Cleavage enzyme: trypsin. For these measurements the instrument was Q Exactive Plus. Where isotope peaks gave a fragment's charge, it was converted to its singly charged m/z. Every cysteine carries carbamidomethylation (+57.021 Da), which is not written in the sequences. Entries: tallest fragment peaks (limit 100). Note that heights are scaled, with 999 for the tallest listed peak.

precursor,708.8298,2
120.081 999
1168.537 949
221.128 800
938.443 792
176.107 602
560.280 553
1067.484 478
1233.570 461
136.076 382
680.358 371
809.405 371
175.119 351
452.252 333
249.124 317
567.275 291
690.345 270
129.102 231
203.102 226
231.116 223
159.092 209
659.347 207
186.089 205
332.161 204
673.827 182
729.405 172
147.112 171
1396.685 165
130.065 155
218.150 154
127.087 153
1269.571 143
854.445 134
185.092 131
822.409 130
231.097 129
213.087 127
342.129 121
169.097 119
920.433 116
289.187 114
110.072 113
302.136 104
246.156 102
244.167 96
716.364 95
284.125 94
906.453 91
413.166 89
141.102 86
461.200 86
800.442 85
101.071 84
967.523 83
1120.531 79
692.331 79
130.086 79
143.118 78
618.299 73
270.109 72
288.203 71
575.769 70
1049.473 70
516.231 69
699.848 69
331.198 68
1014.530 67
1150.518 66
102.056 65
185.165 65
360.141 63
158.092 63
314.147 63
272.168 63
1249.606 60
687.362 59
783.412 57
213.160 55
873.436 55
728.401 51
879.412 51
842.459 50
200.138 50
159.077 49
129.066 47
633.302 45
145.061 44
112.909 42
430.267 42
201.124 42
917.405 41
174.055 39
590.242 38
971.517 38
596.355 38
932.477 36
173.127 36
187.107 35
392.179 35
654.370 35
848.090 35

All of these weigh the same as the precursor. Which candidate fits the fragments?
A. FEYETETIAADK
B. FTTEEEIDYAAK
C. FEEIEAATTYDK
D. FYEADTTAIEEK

B
The b and y ions that match come to 2 for A, 12 for B, 2 for C and 3 for D.

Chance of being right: 99%
Fragment annotation:
147.112: y1
218.150: y2
289.187: y3
452.252: y4
567.275: y5
680.358: y6
809.405: y7
938.443: y8
1067.484: y9
1168.537: y10
1269.571: y11
249.124: b2
129.102: y1-H2O
130.086: y1-NH3
200.138: y2-H2O
201.124: y2-NH3
920.433: y8-H2O
1049.473: y9-H2O
1150.518: y10-H2O
575.769: y10-H2O++
231.116: b2-H2O
332.161: b3-H2O
461.200: b4-H2O
590.242: b5-H2O
221.128: a2
185.092: internal TT-H2O
203.102: internal TT
213.087: internal TE-H2O
231.097: internal TE
342.129: internal TEE-H2O
360.141: internal TEE
392.179: internal IDY
102.056: imm. E
120.081: imm. F
136.076: imm. Y